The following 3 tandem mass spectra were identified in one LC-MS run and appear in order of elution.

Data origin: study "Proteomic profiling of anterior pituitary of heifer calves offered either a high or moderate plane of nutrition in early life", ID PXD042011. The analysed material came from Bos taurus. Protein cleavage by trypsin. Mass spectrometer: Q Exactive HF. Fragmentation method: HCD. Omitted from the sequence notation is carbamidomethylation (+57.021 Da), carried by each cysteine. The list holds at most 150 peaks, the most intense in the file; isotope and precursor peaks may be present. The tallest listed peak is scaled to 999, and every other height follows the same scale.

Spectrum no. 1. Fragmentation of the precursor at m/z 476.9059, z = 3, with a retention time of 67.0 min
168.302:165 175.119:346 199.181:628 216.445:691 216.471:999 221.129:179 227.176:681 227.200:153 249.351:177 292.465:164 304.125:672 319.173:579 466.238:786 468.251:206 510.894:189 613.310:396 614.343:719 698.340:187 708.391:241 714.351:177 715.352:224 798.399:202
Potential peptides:
1. GWRDVTTFFSGR (confidence 90%)
Chemical formula: C65H93N19O18
Theoretical neutral mass: 1427.6946 Da
Measured neutral mass: 1427.696 Da
Matched peaks: 175.119: y1, 319.173: y3, 466.238: y4, 613.310: y5, 714.351: y6, 715.352: b6, 798.399: b7-H2O

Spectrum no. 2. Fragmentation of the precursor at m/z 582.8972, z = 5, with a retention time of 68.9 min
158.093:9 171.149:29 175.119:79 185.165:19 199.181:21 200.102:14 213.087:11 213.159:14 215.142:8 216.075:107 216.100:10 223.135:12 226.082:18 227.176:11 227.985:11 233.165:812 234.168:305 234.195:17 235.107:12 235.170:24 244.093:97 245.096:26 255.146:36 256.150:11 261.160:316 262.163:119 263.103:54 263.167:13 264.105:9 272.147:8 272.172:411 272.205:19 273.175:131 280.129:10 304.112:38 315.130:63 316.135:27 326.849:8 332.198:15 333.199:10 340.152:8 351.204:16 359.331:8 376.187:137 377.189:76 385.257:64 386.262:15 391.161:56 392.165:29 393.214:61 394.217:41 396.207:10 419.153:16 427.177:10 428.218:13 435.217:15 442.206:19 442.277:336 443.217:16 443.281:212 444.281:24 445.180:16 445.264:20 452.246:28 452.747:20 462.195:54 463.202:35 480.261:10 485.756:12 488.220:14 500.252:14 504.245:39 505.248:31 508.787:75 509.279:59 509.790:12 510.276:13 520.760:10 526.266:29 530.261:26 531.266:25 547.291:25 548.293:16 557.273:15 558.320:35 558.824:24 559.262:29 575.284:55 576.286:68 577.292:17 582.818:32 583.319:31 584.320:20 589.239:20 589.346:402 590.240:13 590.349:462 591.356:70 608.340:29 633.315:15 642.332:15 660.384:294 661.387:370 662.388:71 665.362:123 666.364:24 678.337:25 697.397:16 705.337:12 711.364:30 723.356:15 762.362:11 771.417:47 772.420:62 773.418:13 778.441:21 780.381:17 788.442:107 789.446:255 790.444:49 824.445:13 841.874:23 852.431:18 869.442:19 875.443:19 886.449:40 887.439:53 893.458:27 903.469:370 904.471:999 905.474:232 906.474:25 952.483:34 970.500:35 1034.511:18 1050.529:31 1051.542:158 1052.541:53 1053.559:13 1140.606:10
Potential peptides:
1. VVYHHDDKDGSLSDNLVLLMVDGGRR (confidence 90%)
Chemical formula: C124H200N38O41S
Theoretical neutral mass: 2909.4454 Da
Measured neutral mass: 2909.450 Da
Matched peaks: 158.093: y1-NH3, 171.149: a2, 175.119: y1, 223.135: y4++, 445.264: y4, 452.246: y8++, 452.747: y8++ M+1, 508.787: y9++, 558.320: y10++, 558.824: y10++ M+1, 642.332: y6-NH3, 841.874: b15++, 886.449: y8-NH3
Likely co-fragmented peptide: LFDQAFGLPR/2 at m/z 582.31, with 261.160: b2, 272.172: y2, 376.187: b3, 385.257: y3, 442.277: y4, 504.245: b4, 575.284: b5, 589.346: y5, 660.384: y6, 788.442: y7, 903.469: y8

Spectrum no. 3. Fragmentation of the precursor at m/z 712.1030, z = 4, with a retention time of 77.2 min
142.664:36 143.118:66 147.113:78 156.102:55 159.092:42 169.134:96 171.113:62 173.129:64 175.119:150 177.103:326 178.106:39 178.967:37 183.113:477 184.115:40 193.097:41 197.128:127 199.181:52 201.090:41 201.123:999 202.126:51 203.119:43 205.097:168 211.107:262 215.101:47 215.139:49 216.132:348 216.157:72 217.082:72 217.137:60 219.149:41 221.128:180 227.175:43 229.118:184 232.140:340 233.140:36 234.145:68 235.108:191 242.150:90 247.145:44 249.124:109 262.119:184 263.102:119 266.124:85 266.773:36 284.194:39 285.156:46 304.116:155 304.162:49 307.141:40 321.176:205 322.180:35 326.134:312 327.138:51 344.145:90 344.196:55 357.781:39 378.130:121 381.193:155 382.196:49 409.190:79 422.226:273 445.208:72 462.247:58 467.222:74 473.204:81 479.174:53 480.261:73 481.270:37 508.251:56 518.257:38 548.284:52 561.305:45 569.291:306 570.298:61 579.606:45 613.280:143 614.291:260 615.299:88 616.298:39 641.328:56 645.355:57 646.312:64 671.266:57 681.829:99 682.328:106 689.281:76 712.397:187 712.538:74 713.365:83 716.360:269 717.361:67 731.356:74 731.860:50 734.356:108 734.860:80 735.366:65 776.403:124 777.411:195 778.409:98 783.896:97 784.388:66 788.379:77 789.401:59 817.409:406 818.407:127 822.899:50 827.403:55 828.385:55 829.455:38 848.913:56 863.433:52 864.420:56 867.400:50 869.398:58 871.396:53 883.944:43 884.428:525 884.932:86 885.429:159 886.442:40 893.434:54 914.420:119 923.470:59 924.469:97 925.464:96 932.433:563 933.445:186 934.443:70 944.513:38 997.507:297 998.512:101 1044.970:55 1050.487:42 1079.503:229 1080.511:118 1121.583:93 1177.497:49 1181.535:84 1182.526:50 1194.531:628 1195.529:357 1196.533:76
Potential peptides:
1. HQLINYHQEQAVNCLLGNVFYER (confidence 90%)
Chemical formula: C126H189N37O37S
Theoretical neutral mass: 2844.3766 Da
Measured neutral mass: 2844.383 Da
Matched peaks: 175.119: y1, 266.124: b2, 304.162: y2, 467.222: y3, 614.291: y4, 615.299: y4 M+1, 616.298: y4 M+2, 646.312: b10++, 681.829: b11++, 682.328: b11++ M+1, 731.356: b12++, 731.860: b12++ M+1, 788.379: b13++, 827.403: y6, 867.400: y7-NH3, 884.428: y7, 885.429: y7 M+1, 997.507: y8, 998.512: y8 M+1
Likely co-fragmented peptide: EVDFDTFFTSSK/2 at m/z 711.82, with 147.113: y1, 229.118: b2, 234.145: y2, 321.176: y3, 344.145: b3, 422.226: y4, 569.291: y5, 716.360: y6, 817.409: y7, 932.433: y8, 1079.503: y9, 1194.531: y10